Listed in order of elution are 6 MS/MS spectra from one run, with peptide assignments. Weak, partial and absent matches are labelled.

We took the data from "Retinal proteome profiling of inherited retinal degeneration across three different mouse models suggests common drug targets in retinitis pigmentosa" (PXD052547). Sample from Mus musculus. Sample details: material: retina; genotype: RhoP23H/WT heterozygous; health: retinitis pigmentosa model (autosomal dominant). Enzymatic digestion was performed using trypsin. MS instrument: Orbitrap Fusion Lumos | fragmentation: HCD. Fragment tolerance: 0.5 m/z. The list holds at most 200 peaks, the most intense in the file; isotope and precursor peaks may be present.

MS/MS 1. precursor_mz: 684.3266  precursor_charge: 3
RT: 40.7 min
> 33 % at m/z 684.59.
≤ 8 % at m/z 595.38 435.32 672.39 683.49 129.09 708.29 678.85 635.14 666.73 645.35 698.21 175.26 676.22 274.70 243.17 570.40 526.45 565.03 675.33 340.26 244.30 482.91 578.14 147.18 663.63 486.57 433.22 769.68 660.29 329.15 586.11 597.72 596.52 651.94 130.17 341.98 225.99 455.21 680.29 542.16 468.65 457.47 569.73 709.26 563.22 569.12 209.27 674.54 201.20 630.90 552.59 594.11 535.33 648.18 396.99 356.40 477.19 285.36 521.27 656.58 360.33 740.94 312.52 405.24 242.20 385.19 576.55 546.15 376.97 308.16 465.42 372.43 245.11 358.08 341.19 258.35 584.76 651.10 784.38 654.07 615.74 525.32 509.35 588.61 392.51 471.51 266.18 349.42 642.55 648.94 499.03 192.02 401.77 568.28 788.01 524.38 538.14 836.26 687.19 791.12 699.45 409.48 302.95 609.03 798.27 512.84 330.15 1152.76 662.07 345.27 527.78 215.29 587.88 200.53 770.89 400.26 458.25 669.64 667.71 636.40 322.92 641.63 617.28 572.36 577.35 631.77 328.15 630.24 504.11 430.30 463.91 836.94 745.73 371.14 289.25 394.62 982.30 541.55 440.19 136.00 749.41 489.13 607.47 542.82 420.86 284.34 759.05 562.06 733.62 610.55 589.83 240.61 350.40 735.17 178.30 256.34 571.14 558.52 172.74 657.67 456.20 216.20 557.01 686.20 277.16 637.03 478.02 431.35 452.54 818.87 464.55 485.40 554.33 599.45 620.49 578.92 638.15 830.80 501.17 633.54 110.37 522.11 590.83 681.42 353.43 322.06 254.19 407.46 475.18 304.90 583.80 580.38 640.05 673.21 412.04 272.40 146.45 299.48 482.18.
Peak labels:
129.09,y1-H2O
147.18,y1
243.17,b2
435.32,y3
526.45,y8++
570.40,b5
595.38,y4
596.52,y4 13C
708.29,y5
709.26,y5 13C
740.94,y12++
Candidate peptides:
1. NKDVLQAETSQQLC[Carbamidomethyl]C[Carbamidomethyl]QK with an M+1 precursor (confidence 85%)
Calculated mass: 2048.9619 Da | Backbone bonds with an ion: 7 of 16 | Precursor neutral mass: 2049.958 Da (M+1 peak)

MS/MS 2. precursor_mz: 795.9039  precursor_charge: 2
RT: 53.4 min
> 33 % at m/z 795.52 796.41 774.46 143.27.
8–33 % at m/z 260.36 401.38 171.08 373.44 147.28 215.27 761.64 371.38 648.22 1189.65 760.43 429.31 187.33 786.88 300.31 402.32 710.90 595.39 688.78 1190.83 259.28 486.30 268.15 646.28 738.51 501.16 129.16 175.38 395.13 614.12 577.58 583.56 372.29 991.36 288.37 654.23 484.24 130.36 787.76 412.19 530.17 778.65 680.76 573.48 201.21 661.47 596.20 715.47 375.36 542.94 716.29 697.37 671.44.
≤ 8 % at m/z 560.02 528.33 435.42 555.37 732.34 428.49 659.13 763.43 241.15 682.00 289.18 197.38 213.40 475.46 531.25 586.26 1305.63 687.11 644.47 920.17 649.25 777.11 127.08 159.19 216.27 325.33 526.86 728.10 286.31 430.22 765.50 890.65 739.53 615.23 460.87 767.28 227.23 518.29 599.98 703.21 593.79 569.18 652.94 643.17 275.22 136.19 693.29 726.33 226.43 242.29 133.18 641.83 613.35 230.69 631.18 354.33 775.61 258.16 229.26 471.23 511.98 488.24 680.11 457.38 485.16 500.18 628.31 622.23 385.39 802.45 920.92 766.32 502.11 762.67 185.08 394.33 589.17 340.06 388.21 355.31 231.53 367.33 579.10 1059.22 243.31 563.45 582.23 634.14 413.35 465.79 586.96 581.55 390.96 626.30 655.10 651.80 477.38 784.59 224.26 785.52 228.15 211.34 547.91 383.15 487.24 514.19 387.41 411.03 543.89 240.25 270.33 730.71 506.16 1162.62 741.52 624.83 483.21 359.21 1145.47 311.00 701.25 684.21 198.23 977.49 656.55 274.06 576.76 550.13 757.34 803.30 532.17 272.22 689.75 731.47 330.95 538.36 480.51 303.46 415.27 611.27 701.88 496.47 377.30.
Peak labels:
143.27,a2
147.28,y1
260.36,y2
272.22,a3
300.31,b3
373.44,y3
401.38,a4
429.31,b4
430.22,b4 13C
671.44,b6
710.90,y11++
760.43,y6 or y12++
786.88,parent-H2O++
Candidate peptides:
1. AVEEK[Carbamyl]AC[Carbamidomethyl]NC[Carbamidomethyl]LLLK (confidence 90%)
Calculated mass: 1589.7905 Da | Backbone bonds with an ion: 7 of 12 | Precursor neutral mass: 1589.793 Da

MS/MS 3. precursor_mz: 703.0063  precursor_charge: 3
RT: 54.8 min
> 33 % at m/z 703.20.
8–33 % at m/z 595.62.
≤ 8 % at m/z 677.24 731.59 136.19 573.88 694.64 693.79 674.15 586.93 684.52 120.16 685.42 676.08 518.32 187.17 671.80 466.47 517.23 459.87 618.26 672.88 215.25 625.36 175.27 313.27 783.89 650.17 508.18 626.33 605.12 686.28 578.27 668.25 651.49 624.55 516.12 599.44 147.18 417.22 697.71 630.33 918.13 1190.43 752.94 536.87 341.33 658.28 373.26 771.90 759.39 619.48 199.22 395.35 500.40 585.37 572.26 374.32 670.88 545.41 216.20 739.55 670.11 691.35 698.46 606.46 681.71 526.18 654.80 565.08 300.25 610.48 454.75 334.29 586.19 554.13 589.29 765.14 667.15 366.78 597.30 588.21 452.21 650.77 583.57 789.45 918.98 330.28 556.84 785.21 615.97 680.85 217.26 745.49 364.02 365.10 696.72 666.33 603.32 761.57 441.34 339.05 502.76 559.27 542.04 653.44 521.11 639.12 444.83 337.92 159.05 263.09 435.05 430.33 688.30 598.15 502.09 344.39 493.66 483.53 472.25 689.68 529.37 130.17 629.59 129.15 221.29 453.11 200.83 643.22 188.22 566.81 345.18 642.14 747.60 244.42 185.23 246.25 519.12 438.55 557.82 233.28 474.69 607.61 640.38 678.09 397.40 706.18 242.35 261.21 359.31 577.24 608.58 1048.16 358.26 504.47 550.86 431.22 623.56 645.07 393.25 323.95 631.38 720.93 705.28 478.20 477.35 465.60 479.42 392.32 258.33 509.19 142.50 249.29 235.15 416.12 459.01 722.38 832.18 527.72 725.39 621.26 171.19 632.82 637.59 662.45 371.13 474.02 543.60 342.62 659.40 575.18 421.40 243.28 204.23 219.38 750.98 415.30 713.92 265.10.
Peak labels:
136.19,imm(Y)
147.18,y1
313.27,y3-H2O
508.18,b4-H2O
509.19,b4-H2O 13C
517.23,y5
526.18,b4
630.33,y6
631.38,y6 13C
674.15,b12++
759.39,y7
Candidate peptides:
1. HIDC[Carbamidomethyl]ASVYGNETEIGEALK with an M+1 precursor (confidence 35%)
Precursor neutral mass: 2105.997 Da (M+1 peak)

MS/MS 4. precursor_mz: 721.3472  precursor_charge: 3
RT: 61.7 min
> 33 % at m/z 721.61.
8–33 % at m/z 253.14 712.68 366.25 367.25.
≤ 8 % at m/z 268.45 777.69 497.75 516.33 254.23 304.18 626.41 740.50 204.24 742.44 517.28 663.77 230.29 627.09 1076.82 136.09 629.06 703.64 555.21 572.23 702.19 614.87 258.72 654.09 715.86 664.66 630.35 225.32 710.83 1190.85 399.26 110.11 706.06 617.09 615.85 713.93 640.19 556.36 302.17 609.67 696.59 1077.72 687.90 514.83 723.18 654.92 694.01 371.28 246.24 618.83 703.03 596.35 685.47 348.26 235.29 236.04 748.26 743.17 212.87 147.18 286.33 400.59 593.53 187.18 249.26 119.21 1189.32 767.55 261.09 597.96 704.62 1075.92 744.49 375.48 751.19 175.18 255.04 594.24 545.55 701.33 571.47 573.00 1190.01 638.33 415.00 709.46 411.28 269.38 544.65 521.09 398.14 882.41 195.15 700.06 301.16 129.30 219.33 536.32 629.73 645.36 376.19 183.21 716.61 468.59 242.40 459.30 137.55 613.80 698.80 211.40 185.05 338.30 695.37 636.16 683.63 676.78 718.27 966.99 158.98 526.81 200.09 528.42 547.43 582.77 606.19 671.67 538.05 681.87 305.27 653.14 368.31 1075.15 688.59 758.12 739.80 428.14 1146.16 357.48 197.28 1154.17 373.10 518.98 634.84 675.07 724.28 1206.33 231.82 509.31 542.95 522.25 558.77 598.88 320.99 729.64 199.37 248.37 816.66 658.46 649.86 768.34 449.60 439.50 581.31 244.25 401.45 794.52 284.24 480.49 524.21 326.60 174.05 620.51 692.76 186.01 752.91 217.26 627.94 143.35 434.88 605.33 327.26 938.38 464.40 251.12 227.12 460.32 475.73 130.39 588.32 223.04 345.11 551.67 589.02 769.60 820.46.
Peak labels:
110.11,imm(H)
136.09,imm(Y)
175.18,y1
230.29,b2
258.72,y4++
301.16,b3
304.18,y2
516.33,y4
710.83,b12++
742.44,y6
Candidate peptides:
1. TQAVFN[Deamidated]HTEDYILLPDER (confidence 60%)
2. TQAVFNHTEDYILLPDER with an M+1 precursor (confidence 5%)
Precursor neutral mass: 2161.020 Da

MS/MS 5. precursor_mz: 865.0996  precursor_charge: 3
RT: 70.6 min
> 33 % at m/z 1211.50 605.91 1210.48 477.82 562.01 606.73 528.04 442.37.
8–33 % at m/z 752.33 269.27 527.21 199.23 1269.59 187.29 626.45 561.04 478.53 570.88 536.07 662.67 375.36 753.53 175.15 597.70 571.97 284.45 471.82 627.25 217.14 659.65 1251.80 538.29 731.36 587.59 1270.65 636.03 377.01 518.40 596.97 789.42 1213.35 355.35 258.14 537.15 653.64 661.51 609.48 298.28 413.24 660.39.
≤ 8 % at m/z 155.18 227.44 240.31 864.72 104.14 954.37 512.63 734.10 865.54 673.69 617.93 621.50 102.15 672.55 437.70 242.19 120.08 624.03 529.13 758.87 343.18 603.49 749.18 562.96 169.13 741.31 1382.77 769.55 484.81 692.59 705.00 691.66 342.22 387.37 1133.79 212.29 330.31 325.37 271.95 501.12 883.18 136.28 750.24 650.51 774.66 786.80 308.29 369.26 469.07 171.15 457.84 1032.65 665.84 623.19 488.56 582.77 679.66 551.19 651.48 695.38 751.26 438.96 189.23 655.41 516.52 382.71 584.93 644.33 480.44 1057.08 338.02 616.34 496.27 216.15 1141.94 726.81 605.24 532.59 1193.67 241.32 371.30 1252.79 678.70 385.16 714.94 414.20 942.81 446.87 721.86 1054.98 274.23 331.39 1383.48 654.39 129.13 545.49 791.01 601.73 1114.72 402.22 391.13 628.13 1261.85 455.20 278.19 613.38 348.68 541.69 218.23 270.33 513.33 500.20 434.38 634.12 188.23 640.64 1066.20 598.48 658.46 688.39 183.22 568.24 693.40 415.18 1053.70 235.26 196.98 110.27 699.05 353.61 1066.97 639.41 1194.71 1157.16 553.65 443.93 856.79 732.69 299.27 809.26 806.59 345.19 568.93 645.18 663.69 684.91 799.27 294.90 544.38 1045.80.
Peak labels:
175.15,y1
274.23,y2
375.36,y3
377.01,b7++
442.37,b8++
471.82,y8++
477.82,b9++
527.21,b10++
536.07,b5
537.15,b5 13C
561.04,y4
570.88,b11++
605.91,y11++
626.45,b12-H2O++
660.39,y5
662.67,y12++
731.36,y6
752.33,b7
753.53,b7 13C
954.37,b9
1210.48,y11
1269.59,b12
1270.65,b12 13C
Candidate peptides:
1. HGLEVSEMAVSELPGNPNAVWTVR with an M+1 precursor (confidence 75%)
2. HGLEVSEMAVSELPGN[Deamidated]PNAVWTVR (confidence 10%)
Precursor neutral mass: 2592.277 Da (M+1 peak)

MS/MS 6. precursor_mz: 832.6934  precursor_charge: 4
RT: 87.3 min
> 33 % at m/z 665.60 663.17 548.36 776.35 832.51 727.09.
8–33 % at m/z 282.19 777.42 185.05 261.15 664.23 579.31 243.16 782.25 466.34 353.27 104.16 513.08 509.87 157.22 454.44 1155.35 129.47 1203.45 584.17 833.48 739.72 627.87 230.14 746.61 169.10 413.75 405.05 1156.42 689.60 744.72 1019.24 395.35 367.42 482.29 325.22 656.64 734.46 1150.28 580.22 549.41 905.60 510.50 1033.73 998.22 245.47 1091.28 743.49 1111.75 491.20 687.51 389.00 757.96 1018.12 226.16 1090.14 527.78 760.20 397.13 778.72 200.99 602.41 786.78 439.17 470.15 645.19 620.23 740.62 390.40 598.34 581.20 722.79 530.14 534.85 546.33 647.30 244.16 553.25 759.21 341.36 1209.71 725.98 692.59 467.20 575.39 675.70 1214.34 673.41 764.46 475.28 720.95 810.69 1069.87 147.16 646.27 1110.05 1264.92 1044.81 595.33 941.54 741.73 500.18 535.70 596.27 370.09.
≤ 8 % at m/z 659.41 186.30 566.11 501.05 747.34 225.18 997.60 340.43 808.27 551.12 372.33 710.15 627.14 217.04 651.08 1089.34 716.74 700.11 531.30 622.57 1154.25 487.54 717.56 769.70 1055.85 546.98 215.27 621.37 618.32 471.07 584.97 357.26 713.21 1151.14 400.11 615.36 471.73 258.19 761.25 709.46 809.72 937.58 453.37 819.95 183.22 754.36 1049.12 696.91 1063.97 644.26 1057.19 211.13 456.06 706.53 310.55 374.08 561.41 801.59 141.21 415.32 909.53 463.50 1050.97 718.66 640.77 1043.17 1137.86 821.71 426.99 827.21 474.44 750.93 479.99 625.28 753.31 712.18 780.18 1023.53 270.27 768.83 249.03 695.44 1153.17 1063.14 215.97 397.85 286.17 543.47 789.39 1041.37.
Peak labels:
104.16,imm(M)
147.16,y1
157.22,a2
185.05,b2
243.16,y2-H2O
261.15,y2
282.19,b3
353.27,b4
466.34,b5
467.20,b5 13C
491.20,y4
548.36,y5
549.41,y5 13C
579.31,b6
580.22,b6 13C
663.17,y6
664.23,y6 13C
753.31,b8
776.35,y7
777.42,y7 13C
905.60,y8 or b10-H2O
1155.35,b22++
Candidate peptides:
1. IAPALISSGISVVEQEKLDNLMLELDGTENK with an M+1 precursor (confidence 50%)
2. IAPALISSGISVVEQEKLDN[Deamidated]LMLELDGTENK (confidence 25%)
3. IAPALISSGISVVEQ[Deamidated]EKLDNLMLELDGTENK (confidence 10%)
Precursor neutral mass: 3326.744 Da (M+1 peak)